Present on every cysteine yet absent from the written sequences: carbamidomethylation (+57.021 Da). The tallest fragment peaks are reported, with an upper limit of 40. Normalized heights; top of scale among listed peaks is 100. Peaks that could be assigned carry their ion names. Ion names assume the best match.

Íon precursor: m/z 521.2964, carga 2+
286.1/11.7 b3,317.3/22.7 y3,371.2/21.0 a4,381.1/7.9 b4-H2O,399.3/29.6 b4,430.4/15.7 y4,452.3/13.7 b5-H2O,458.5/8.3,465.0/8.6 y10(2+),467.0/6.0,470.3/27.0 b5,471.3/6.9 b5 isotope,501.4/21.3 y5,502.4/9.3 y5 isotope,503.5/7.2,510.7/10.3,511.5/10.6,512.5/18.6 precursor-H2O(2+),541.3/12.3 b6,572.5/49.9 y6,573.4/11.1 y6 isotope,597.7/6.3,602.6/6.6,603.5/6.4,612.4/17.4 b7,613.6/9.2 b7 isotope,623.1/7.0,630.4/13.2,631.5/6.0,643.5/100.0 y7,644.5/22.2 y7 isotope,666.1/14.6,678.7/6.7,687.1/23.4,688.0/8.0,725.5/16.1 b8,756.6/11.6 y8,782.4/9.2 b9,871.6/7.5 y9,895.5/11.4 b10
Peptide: (+42.01)-AGDIAAAIGLK (90%)
Mods: acetylation on the N-terminus
Monoisotopic mass: 1040.5866 Da
Bond coverage: 10 of 10
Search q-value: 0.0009
Order taken from the database: none

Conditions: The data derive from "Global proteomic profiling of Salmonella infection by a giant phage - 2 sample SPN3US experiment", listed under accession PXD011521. Proteins were subjected to digestion with trypsin. Which instrument? LTQ Orbitrap Velos. Fragment masses are of low resolution, good to about 0.5 m/z.